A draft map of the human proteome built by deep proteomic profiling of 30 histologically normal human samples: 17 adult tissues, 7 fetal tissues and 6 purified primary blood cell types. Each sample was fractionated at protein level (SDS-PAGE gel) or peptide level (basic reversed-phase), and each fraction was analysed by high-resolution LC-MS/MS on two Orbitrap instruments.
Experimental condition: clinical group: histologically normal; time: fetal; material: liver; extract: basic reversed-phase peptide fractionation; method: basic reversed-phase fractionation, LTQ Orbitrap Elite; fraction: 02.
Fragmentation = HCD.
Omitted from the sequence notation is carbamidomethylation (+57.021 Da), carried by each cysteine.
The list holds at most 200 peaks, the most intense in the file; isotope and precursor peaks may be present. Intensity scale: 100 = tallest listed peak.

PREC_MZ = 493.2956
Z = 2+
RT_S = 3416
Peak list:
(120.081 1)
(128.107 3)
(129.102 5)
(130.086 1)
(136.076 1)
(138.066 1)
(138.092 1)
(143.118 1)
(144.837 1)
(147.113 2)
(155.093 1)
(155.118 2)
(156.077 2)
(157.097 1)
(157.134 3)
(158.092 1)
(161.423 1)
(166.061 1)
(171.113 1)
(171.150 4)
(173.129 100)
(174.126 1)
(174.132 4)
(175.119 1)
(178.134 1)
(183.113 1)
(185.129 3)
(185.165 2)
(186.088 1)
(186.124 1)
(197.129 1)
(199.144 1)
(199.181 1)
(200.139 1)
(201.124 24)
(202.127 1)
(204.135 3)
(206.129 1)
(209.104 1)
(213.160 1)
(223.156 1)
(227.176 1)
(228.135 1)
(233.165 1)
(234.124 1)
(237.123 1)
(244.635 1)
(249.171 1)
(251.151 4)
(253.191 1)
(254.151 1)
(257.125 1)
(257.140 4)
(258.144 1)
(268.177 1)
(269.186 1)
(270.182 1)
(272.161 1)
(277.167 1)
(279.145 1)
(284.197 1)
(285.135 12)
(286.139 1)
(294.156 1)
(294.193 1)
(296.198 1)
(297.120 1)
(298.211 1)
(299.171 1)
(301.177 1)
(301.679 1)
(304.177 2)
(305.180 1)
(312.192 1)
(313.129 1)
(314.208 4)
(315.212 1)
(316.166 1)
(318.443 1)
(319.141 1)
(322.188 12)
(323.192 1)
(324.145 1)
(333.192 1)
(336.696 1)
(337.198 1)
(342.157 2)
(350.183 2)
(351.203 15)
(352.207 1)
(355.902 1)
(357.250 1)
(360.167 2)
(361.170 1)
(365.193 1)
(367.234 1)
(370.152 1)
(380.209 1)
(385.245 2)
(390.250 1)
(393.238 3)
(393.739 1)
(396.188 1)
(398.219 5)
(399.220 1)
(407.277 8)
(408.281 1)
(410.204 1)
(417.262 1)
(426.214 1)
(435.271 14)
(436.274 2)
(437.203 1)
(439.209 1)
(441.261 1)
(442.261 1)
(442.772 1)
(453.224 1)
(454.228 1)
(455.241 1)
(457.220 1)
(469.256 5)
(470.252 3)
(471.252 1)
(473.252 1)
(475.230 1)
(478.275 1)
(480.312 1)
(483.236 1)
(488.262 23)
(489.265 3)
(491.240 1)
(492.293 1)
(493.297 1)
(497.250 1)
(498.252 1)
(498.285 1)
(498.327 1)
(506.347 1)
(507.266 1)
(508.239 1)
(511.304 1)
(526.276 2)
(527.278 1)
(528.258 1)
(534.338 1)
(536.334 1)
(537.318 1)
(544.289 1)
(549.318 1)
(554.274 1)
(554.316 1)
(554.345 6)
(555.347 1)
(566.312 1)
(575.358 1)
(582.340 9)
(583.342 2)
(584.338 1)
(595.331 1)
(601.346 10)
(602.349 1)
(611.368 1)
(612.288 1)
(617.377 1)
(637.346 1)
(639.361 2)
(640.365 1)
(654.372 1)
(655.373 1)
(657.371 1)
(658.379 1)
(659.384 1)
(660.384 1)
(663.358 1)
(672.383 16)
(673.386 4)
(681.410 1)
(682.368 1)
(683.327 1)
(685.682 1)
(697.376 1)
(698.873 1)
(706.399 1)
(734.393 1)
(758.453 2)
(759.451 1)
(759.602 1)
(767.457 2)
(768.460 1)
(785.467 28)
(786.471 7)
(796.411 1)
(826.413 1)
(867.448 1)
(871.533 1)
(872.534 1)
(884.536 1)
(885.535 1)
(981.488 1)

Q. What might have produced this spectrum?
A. TVLAIHFGK
Confidence: secure

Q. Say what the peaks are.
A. F immonium at 120.08 | y1-H2O at 129.10 | y1-NH3 at 130.09 | y1 at 147.11 | internal-LA-CO at 157.13 | a2 at 173.13 | a2 iso1 at 174.13 | b2-H2O at 183.11 | internal-LA at 185.13 | internal-VL-CO at 185.17 | y2-H2O at 186.12 | b2 at 201.12 | b2 iso1 at 202.13 | y2 at 204.14 | internal-VL at 213.16 | internal-IH-CO at 223.16 | y4^2+ at 244.64 | internal-IH at 251.15 | internal-HF-CO at 257.14 | internal-HF-CO iso1 at 258.14 | internal-VLA at 284.20 | internal-HF at 285.14 | internal-HF iso1 at 286.14 | b3-H2O at 296.20 | internal-LAI at 298.21 | y5^2+ at 301.18 | y5^2+ iso1 at 301.68 | b3 at 314.21 | b3 iso1 at 315.21 | internal-AIH at 322.19 | internal-AIH iso1 at 323.19 | y3-H2O at 333.19 | y6^2+ at 336.70 | y6^2+ iso1 at 337.20 | internal-HFG at 342.16 | y3 at 351.20 | y3 iso1 at 352.21 | a4 at 357.25 | b4-H2O at 367.23 | b4 at 385.25 | y7^2+ at 393.24 | y7^2+ iso1 at 393.74 | internal-IHF at 398.22 | internal-IHF iso1 at 399.22 | internal-LAIH at 435.27 | internal-LAIH iso1 at 436.27 | y8^2+ at 442.77 | internal-IHFG at 455.24 | internal-AIHF at 469.26 | y4-H2O at 470.25 | y4-H2O iso1 at 471.25 | y4 at 488.26 | y4 iso1 at 489.27 | parent^2+ at 493.30 | b5 at 498.33 | y5 at 601.35 | y5 iso1 at 602.35 | b6-H2O at 617.38 | y6 at 672.38 | y6 iso1 at 673.39 | y7 at 785.47 | y7 iso1 at 786.47 | y8 at 884.54 | y8 iso1 at 885.54

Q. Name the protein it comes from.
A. Hemoglobin subunit gamma-2 (HBG2, P69892), residues 113 to 121 (other genes whose proteins hold it: 1).